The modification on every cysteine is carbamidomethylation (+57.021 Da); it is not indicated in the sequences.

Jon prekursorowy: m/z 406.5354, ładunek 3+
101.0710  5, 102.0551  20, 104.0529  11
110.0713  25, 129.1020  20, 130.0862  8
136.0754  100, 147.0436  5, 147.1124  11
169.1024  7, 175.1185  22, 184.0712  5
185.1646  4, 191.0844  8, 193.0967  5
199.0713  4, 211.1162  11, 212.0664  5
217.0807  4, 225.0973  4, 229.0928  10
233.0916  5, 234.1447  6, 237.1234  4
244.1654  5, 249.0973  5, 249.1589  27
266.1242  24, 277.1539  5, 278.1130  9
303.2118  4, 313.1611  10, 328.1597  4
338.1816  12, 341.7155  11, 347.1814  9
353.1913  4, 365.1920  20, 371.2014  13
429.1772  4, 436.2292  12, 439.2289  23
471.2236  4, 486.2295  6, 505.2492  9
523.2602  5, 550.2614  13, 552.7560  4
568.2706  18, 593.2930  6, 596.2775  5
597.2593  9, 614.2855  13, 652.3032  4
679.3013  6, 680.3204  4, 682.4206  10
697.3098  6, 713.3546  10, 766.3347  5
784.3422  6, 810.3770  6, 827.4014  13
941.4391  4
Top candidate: LYNNVQDHSK [near certain, 99%]
Mods: none
Formula: C52H80N16O18
Mass error: +0.6 ppm
Cleavages seen: 9 of 9
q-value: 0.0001
Protein match: Eukaryotic translation initiation factor 3 subunit I (LOC116295922, A0A6P8I4L7)
Peak annotations:
imm. Y 136.0754
a2 249.1589
imm. H 110.0713
y1-H2O 129.1020
y7 827.4014
y5 614.2855
y3 371.2014
y1 147.1124
internal NN 229.0928
y6 713.3546
internal YN 278.1130
y5-NH3 597.2593
y1-NH3 130.0862
y4 486.2295
y2 234.1447
y7-NH3 810.3770
imm. Q 101.0710
b2 277.1539
y5-H2O 596.2775
y3-H2O 353.1913
y9^2 552.7560
y8 941.4391
internal NNV 328.1597
internal HS 225.0973
y8^2 471.2236
Likely co-fragmented peptide: HQVASEETYR [z=3] - y1 175.1185, b2 266.1242, y2 338.1816, b3 365.1920, b4 436.2292, y3 439.2289, b5 523.2602, y4 568.2706, b6 652.3032, y5 697.3098, y6 784.3422

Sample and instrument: The biological material was derived from Actinia fragacea. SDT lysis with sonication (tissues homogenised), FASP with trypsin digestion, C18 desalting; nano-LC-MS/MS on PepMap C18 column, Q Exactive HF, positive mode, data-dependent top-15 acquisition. Sample conditions: material: nematocysts; extract: SDT buffer protein extract, trypsin digest. Peptides were produced with trypsin as the protease. Acquisition was done on Q Exactive HF.